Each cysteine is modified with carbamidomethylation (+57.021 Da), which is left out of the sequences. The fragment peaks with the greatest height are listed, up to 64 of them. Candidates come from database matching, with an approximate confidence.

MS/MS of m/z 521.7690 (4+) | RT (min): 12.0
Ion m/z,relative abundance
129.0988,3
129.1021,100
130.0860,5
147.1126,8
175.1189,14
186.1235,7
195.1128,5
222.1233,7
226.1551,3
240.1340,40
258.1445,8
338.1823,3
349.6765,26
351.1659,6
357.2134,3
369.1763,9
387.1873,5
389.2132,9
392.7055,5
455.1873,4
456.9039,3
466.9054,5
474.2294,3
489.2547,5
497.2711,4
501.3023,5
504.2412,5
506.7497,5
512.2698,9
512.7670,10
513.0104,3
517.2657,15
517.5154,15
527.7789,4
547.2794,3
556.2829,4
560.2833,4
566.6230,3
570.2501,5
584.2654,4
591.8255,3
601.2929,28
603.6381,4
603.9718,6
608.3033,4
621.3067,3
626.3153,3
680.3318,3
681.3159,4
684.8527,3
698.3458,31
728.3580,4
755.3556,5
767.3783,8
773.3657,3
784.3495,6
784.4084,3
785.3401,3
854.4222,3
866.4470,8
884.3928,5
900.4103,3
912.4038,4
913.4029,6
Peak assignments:
147.1126 y1 +K
389.2132 y3 +NQ
195.1128 y3++
504.2412 y4 +D
601.2929 y5 +P
698.3458 y6 +P
349.6765 y6++
527.7789 y9++ +VEK
591.8255 y10++ +K
566.6230 y14+++
258.1445 b2 +EK
387.1873 b3 +E
773.3657 b6 +KEE
603.9718 b15+++
129.1021 y1-H2O
130.0860 y1-NH3
584.2654 y5-NH3
680.3318 y6-H2O
681.3159 y6-NH3
240.1340 b2-H2O
369.1763 b3-H2O
497.2711 b4-H2O
626.3153 b5-H2O
755.3556 b6-H2O
884.3928 b7-H2O
506.7497 b8-H2O++
556.2829 b9-H2O++
684.8527 b11-H2O++
517.2657 precursor-H2O++++
517.5154 precursor-NH3++++
226.1551 int(KP)
357.2134 int(EKV)
455.1873 int(PDNQ)
Possible identities:
#1 EKEKEEEKVEKPPDNQK (prob. 99%)
Calculated mass: 2083.0433 Da
Mass error: +1.7 ppm
Cleavages seen: 11 of 16
Protein: THO complex subunit 2 (THOC2, Q8NI27)
Protein's organism: Homo sapiens
Neutral mass: 2083.047 Da
Order taken from the database: E1-K2, K4-E6, V9-K11

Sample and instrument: Biological source: Homo sapiens. Sample conditions: clinical group: histologically normal; time: fetal; material: gut; extract: basic reversed-phase peptide fractionation; method: basic reversed-phase fractionation, LTQ Orbitrap Elite; fraction: 13. The digestion used trypsin. Acquired with HCD fragmentation.